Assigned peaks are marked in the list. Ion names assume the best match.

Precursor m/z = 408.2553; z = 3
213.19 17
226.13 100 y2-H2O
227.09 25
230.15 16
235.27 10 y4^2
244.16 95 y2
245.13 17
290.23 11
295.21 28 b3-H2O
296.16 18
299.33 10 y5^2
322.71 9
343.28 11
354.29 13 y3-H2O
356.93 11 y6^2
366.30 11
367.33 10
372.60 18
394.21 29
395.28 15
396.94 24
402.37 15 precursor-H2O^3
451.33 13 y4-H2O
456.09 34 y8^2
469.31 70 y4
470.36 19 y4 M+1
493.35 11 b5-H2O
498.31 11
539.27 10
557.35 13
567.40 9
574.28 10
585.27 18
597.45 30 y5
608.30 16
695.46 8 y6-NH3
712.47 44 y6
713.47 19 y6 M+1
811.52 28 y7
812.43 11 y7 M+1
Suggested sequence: QAIVVDKPKPK
Posterior probability: 99%
Modified residues: none | Formula: C56H99N15O15 | Precursor error: -0.4 ppm | Explained intensity: 64% | Cleavages seen: 6 of 10 | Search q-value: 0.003 | Termini: one end was not made by the enzyme | Residues the ladder does not order: Q1-I3, P8-K9, P10-K11

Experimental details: Species: Arabidopsis thaliana. Sample conditions: genotype: DCS5 overexpression (YFP tag); treatment: immunoprecipitation bait DCS5 (YFP tag). Enzyme: trypsin. Data were collected with HCD fragmentation on Orbitrap Fusion. Fragment m/z values are accurate only to about 0.5.